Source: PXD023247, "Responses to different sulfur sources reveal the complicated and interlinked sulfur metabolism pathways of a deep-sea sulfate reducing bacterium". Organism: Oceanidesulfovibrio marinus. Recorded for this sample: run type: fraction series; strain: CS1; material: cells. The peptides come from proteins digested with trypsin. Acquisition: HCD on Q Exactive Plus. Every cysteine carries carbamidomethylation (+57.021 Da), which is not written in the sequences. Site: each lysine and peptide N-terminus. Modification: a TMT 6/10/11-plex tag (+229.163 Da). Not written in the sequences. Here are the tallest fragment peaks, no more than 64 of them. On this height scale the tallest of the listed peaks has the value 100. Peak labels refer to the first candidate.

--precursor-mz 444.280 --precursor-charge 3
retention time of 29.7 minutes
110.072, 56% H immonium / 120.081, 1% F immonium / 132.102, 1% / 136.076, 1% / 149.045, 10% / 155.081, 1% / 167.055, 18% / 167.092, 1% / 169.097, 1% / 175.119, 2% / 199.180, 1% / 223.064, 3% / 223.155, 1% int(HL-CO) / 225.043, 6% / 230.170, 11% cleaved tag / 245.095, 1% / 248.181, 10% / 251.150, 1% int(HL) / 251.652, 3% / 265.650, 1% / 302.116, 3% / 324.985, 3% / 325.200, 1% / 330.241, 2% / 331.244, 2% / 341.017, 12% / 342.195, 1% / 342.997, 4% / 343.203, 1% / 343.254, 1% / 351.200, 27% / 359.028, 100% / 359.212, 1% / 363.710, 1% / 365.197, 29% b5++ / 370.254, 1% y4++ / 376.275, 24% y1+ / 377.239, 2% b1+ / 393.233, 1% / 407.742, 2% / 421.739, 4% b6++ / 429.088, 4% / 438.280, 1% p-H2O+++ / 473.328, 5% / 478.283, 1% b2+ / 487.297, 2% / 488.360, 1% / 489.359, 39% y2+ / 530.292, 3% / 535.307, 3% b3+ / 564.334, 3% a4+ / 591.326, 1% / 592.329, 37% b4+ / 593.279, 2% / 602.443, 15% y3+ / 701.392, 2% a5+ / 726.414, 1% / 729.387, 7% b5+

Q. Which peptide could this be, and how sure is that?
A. FTGGHLLK [almost certain, 99%]

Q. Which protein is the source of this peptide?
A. 3-phosphoshikimate 1-carboxyvinyltransferase (E8L03_09665, A0ABX6NGL2), residues 216 to 223 (other genes whose proteins hold it: 1).

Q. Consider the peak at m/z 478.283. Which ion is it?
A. What appears at m/z 478.283 is b2+, namely the first 2 residues (FT), charge 1+.

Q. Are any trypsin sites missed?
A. No site was missed.

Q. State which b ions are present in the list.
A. b1, b2, b3, b4, b5 and b6.